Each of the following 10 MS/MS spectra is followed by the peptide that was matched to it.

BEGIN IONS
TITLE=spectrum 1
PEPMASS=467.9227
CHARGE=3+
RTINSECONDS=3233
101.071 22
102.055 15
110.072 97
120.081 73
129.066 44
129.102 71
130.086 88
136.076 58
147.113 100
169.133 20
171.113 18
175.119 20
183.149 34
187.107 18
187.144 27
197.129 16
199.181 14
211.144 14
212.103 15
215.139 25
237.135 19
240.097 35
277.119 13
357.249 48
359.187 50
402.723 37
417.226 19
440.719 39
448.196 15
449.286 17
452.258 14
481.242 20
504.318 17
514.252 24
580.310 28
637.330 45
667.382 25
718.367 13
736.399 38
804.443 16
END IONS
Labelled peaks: {"a1+": 101.071, "immonium E": 102.055, "immonium H": 110.072, "immonium F": 120.081, "y1-H2O+": 129.102, "y1-NH3+": 130.086, "immonium Y": 136.076, "y1+": 147.113, "int(PI-CO)": 183.149, "int(PI)": 211.144, "int(VH)": 237.135, "b2-NH3+": 240.097, "y3+": 357.249, "b6-H2O++": 359.187, "y6++": 402.723, "b7-H2O++": 440.719, "int(HYF)": 448.196, "y7++": 452.258, "b4-H2O+": 481.242, "y4+": 504.318, "b8-H2O++": 514.252, "b5-H2O+": 580.310, "y5+": 667.382, "y6+": 804.443}
Putative peptide: QQEIVHYFPIK
P(correct): 99%
Elemental formula: C67H100N16O17
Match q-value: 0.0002

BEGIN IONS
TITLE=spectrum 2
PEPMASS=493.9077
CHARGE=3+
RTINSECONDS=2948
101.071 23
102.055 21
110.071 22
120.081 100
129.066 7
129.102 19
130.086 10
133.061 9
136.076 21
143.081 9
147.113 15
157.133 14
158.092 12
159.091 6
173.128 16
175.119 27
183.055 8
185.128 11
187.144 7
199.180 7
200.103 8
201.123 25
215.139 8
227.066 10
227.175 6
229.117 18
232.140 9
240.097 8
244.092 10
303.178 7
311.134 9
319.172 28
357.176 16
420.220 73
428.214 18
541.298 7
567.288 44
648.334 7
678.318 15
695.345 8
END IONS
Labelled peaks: {"immonium Q": 101.071, "immonium E": 102.055, "immonium F": 120.081, "int(AL-CO)": 157.133, "y1-NH3+": 158.092, "y1+": 175.119, "int(AL)": 185.128, "int(QA)": 200.103, "a2+": 201.123, "b2+": 229.117, "y2+": 232.140, "int(DQ)": 244.092, "y3+": 319.172, "b3+": 357.176, "y4+": 420.220, "b4+": 428.214, "b5+": 541.298, "y5+": 567.288, "y6-NH3+": 678.318, "y6+": 695.345}
Putative peptide: VEQALEDQFTSGR
P(correct): 99%
Elemental formula: C62H98N18O24
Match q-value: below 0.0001

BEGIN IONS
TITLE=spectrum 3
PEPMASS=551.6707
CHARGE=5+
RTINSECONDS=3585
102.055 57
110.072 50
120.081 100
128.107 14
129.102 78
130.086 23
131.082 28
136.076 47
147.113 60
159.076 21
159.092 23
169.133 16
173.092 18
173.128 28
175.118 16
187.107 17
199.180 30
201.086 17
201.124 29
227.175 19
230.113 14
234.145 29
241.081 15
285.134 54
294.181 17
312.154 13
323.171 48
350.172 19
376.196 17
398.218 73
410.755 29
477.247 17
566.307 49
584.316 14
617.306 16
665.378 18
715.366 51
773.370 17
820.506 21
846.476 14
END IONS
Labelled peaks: {"immonium E": 102.055, "immonium H": 110.072, "immonium F": 120.081, "y1-H2O+": 129.102, "y1-NH3+": 130.086, "int(SA-CO)": 131.082, "y1+": 147.113, "int(SA)": 159.076, "int(AE-CO)": 173.092, "int(AE)": 201.086, "y2+": 234.145, "b2+": 285.134, "int(DPV)": 312.154, "b3+": 398.218, "y12+++": 477.247, "b5+": 566.307, "y10++": 617.306, "b6+": 665.378, "y12++": 715.366}
Putative peptide: FHIPAVESAEEDPVDKFHQNVMSK
P(correct): 90%
Elemental formula: C122H184N32O39S
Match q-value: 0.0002

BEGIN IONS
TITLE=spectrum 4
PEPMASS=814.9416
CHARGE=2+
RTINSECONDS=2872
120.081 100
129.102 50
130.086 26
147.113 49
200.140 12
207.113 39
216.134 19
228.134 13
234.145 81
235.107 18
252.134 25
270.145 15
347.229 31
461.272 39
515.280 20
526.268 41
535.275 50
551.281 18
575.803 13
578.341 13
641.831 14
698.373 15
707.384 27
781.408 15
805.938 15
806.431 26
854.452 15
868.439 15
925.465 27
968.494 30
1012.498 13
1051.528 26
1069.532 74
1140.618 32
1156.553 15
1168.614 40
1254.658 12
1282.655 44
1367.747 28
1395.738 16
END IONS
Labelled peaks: {"immonium F": 120.081, "y1-H2O+": 129.102, "y1-NH3+": 130.086, "y1+": 147.113, "int(QV-CO)": 200.140, "y2-H2O+": 216.134, "int(QV)": 228.134, "y2+": 234.145, "y3+": 347.229, "y4+": 461.272, "b9++": 535.275, "int(PPQVE)": 551.281, "y10++": 575.803, "b5+": 578.341, "b11++": 641.831, "b12++": 698.373, "b6+": 707.384, "p-H2O++": 805.938, "p-NH3++": 806.431, "b7+": 854.452, "b8+": 968.494, "a10+": 1140.618, "b10+": 1168.614, "a11+": 1254.658, "b11+": 1282.655, "a12+": 1367.747, "b12+": 1395.738}
Putative peptide: RPPQVEFNTVNLSK
P(correct): 99%
Elemental formula: C72H117N21O22
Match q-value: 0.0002

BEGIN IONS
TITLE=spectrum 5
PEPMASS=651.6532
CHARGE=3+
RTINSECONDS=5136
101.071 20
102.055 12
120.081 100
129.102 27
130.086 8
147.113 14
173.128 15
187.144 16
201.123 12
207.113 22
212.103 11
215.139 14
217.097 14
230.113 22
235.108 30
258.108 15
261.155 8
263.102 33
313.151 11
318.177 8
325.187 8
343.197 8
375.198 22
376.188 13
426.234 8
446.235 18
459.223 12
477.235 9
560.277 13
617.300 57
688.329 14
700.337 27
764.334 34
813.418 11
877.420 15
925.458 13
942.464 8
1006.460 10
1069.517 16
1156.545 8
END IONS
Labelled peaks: {"immonium Q": 101.071, "immonium E": 102.055, "immonium F": 120.081, "y1-H2O+": 129.102, "y1-NH3+": 130.086, "y1+": 147.113, "int(LT-CO)": 187.144, "int(TQ-H2O)": 212.103, "int(LT)": 215.139, "int(TQ)": 230.113, "a2+": 235.108, "int(QE)": 258.108, "y2+": 261.155, "b2+": 263.102, "y3+": 318.177, "int(LTQ-H2O)": 325.187, "int(LTQ)": 343.197, "y4+": 375.198, "b3+": 376.188, "y5+": 446.235, "b4-H2O+": 459.223, "b4+": 477.235, "y6+": 560.277, "y7+": 617.300, "b6-H2O+": 688.329, "y8-CH4SO+": 700.337, "y8+": 764.334, "y9-CH4SO+": 813.418, "y9+": 877.420, "y10-CH4SO+": 942.464, "y10+": 1006.460}
Putative peptide: FDLTQTIQELM(ox)GNAGGNK
P(correct): 99%
Elemental formula: C82H133N23O30S
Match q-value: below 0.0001

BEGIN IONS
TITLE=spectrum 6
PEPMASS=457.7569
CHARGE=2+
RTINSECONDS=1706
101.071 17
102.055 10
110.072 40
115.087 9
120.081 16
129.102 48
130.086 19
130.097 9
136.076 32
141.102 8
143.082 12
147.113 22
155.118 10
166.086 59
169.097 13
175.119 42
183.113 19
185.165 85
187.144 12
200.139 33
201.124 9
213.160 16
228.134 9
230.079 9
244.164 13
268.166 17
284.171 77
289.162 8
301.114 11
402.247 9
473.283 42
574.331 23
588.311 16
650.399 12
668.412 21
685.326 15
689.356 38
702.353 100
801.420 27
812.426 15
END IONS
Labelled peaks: {"y1+": 175.119, "a2+": 185.165, "b2+": 213.160, "y2+": 289.162, "int(NDA)": 301.114, "y3+": 402.247, "y4+": 473.283, "y5+": 588.311, "y6-NH3+": 685.326, "y6+": 702.353, "y7+": 801.420}
Putative peptide: IVNDALNR
P(correct): 99%
Elemental formula: C38H67N13O13
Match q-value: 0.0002

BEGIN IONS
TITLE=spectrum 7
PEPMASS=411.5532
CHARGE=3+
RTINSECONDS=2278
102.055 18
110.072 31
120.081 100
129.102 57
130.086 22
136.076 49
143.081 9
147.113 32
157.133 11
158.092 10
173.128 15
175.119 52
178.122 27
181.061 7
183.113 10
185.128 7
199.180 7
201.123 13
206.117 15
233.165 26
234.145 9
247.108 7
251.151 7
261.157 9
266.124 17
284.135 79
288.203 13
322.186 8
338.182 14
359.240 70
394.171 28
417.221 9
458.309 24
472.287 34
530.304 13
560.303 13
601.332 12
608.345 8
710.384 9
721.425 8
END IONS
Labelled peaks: {"immonium H": 110.072, "y1-H2O+": 129.102, "y1-NH3+": 130.086, "immonium Y": 136.076, "y1+": 147.113, "y5+": 608.345, "y6+": 721.425}
Putative peptide: LNM(ox)HLYNALK
P(correct): 90%
Elemental formula: C55H89N15O15S
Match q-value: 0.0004

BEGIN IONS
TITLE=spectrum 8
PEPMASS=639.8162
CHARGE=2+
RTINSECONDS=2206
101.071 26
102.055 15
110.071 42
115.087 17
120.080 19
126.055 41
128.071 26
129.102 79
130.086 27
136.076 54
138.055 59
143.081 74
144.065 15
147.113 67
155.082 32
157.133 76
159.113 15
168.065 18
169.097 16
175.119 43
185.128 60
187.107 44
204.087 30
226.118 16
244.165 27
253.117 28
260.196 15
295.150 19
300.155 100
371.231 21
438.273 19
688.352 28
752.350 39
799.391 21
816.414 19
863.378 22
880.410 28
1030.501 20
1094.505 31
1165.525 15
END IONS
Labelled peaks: {"immonium Q": 101.071, "immonium E": 102.055, "y1-H2O+": 129.102, "y1-NH3+": 130.086, "y1+": 147.113, "a2+": 157.133, "b2+": 185.128, "y2+": 260.196, "b3+": 300.155, "y3-H2O+": 371.231, "y6-CH4SO+": 688.352, "y6+": 752.350, "y7-CH4SO+": 816.414, "y7-NH3+": 863.378, "y7+": 880.410, "y9-CH4SO+": 1030.501, "y9+": 1094.505}
Putative peptide: LADVQSM(ox)EELK
P(correct): 99%
Elemental formula: C53H91N13O21S
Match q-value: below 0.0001

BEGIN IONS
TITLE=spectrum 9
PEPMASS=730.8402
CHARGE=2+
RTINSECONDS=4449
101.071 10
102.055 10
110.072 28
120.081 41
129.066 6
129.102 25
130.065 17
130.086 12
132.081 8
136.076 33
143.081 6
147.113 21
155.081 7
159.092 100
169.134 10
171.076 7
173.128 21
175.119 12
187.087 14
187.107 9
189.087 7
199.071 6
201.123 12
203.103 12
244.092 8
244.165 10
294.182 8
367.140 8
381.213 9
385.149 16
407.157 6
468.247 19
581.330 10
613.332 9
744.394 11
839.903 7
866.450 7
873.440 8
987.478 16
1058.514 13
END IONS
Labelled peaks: {"a1+": 102.055, "immonium F": 120.081, "y1-H2O+": 129.102, "y1-NH3+": 130.086, "immonium Y": 136.076, "y1+": 147.113, "immonium W": 159.092, "int(LS-CO)": 173.128, "a2+": 189.087, "b2-H2O+": 199.071, "int(LS)": 201.123, "int(NE)": 244.092, "y2+": 294.182, "y3+": 381.213, "b3-H2O+": 385.149, "int(NEY)": 407.157, "y4+": 468.247, "y5+": 581.330, "y6+": 744.394, "y7+": 873.440, "y8+": 987.478, "y9+": 1058.514}
Putative peptide: ESWANEYLSSFK
P(correct): 99%
Elemental formula: C67H93N15O22
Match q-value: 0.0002

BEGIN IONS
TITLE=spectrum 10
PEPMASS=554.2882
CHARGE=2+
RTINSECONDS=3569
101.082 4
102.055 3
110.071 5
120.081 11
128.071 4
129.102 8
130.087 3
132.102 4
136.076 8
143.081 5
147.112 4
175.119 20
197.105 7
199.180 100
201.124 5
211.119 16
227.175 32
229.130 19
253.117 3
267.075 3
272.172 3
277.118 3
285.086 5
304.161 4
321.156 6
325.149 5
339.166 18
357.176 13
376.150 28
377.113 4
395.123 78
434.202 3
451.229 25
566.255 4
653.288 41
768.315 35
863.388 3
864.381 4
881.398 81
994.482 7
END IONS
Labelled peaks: {"immonium E": 102.055, "immonium F": 120.081, "y1+": 175.119, "a2+": 199.180, "b2+": 227.175, "int(FE)": 277.118, "y2+": 304.161, "y6-NH3++": 376.150, "y3-NH3+": 434.202, "y3+": 451.229, "y4+": 566.255, "y5+": 653.288, "y6+": 768.315, "y7-H2O+": 863.388, "y7+": 881.398, "y8+": 994.482}
Putative peptide: LILDSDFER
P(correct): 99%
Elemental formula: C49H78N12O17
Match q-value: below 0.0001

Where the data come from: Material from Drosophila melanogaster was analysed. Protease used: trypsin. MS instrument: Q Exactive | fragmentation: HCD.